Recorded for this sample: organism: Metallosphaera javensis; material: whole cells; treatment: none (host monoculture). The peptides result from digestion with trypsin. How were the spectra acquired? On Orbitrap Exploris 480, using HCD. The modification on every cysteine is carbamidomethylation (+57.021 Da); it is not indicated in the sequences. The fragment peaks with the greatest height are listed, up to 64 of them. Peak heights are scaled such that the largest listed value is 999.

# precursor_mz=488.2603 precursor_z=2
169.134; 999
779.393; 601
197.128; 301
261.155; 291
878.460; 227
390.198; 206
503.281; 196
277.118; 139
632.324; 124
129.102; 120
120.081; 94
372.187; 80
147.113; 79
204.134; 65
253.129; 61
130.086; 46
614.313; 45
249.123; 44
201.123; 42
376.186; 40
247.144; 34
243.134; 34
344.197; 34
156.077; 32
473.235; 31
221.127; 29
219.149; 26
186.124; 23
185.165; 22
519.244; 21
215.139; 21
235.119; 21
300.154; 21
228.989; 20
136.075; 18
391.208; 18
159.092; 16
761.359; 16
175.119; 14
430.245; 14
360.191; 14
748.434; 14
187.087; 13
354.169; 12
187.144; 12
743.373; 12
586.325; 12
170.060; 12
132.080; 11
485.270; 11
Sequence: PVFELEGGK
Estimated probability: 99%
Other candidates: none
Mods: none
Monoisotopic mass: 974.5073 Da
Mass error: -1.3 ppm
Explained intensity: 91%
Neutral mass: 974.506 Da
What each peak is:
imm F: 120.081
y1-H2O: 129.102
y1-NH3: 130.086
y1: 147.113
a2: 169.134
y2-H2O: 186.124
y4-NH3²⁺: 187.087
b2: 197.128
y2: 204.134
EL-CO internal: 215.139
VF-CO internal: 219.149
EL internal: 243.134
VF internal: 247.144
FE-CO internal: 249.123
y3: 261.155
FE internal: 277.118
LEG internal: 300.154
b3: 344.197
y4-H2O: 372.187
VFE internal: 376.186
y4: 390.198
b4: 473.235
y5-H2O: 485.270
y5: 503.281
FELE internal: 519.244
b5: 586.325
y6-H2O: 614.313
y6: 632.324
y7: 779.393
y8: 878.460